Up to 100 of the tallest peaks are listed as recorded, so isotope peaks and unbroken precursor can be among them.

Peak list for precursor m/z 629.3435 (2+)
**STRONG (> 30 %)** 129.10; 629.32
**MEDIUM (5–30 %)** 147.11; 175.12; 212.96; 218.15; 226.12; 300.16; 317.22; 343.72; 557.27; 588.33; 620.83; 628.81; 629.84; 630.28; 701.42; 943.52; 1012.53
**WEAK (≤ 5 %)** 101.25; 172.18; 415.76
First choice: ADKNQIAAEVAK [99%]
Calculated mass: 1256.6725 Da
Precursor error: -0.0 ppm
Explained intensity: 41%
Protein match: Methionine--tRNA ligase, cytoplasmic (MARS1, Q2T9L8)
Protein's organism: Bos taurus
Precursor neutral mass: 1256.672 Da
Order not shown by the fragments: A1-K3, N4-Q5, A7-E9
Assignments:
129.10: y1-H2O
147.11: y1
588.33: y6
943.52: y9
620.83: prec-NH3++
218.15: y2
701.42: y7
317.22: y3
300.16: internal AEV
557.27: b5

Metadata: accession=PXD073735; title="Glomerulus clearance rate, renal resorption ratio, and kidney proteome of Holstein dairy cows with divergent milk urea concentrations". In terms of species, the sample is from Bos taurus. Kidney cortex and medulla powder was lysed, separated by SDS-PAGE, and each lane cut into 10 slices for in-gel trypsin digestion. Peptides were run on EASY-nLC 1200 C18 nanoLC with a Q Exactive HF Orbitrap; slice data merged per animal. The sample: strain: German Holstein; material: kidney cortex and medulla; medium: total mixed ration, 15% crude protein. Proteins were digested with trypsin. The experiment used Q Exactive HF as its mass spectrometer.